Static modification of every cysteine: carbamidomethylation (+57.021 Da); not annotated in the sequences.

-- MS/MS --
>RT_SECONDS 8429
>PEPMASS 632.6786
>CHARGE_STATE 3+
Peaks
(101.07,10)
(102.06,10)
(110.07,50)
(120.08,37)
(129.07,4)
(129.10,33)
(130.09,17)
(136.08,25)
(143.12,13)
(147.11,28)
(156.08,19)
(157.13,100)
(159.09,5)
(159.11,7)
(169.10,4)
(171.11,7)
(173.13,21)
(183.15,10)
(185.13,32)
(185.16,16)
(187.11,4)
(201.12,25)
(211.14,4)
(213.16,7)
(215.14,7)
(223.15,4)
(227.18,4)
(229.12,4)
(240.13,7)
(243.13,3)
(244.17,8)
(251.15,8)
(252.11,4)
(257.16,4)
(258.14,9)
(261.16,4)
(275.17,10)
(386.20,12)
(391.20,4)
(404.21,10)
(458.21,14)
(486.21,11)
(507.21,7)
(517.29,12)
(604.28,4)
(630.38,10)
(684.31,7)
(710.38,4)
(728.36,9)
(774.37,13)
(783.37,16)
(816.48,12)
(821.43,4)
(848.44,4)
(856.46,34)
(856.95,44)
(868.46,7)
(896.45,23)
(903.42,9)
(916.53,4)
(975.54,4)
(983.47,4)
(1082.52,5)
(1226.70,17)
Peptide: AIAYNHPDVVSVILEQK
Certainty: firm, 99%
Next best: -
Formula: C86H138N22O26 | Theoretical neutral mass: 1895.0153 Da | Cleavages seen: 8 of 16 | Protein match: Rabankyrin-5 (ANKFY1, Q9P2R3) | Precursor neutral mass: 1895.014 Da | Order taken from the database: A1-I2, A3-H6, P7-V10, S11-V12
Fragment matches:
* 101.07 = imm. Q
* 102.06 = imm. E
* 110.07 = imm. H
* 129.10 = y1-H2O
* 130.09 = y1-NH3
* 136.08 = imm. Y
* 147.11 = y1
* 157.13 = a2
* 159.11 = internal-VS-CO
* 169.10 = internal-VS-H2O
* 185.13 = b2
* 185.16 = internal-VI-CO
* 187.11 = internal-VS
* 213.16 = internal-VI
* 215.14 = internal-LE-CO
* 227.18 = internal-IL
* 243.13 = internal-LE
* 252.11 = internal-NH
* 257.16 = y2-H2O
* 258.14 = y2-NH3
* 275.17 = y2
* 386.20 = y3-H2O
* 404.21 = y3
* 486.21 = internal-AYNH
* 517.29 = y4
* 630.38 = y5
* 816.48 = y7
* 856.46 = y15^2
* 856.95 = y15^2 13C
* 1226.70 = y11

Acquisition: The sample material stems from Homo sapiens. Recorded for this sample: method: Q Exactive, LC-MS/MS. Precursor fragmentation: HCD.